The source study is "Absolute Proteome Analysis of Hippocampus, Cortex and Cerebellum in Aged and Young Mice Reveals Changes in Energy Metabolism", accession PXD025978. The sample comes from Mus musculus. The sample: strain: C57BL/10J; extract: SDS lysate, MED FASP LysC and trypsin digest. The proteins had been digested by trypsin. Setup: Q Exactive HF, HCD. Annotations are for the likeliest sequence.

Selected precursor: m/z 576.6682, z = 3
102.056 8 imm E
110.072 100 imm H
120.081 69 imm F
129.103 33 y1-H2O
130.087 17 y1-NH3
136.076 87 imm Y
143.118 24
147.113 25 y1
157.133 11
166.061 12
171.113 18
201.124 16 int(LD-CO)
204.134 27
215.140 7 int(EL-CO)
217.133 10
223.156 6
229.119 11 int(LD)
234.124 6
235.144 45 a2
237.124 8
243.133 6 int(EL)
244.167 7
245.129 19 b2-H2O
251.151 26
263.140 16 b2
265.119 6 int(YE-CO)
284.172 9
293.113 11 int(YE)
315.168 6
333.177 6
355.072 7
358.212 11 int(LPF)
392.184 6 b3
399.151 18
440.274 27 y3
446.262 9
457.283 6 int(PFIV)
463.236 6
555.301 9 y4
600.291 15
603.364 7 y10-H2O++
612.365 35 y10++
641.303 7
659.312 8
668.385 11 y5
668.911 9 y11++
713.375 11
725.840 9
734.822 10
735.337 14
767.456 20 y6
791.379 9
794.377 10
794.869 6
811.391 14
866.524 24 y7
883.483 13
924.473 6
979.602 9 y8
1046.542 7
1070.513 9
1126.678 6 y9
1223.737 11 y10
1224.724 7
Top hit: VYELPFIVVLDHRK (confidence 0.98)
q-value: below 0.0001 | Taxon: Mus musculus | Order not shown by the fragments: V1-Y2, H12-R13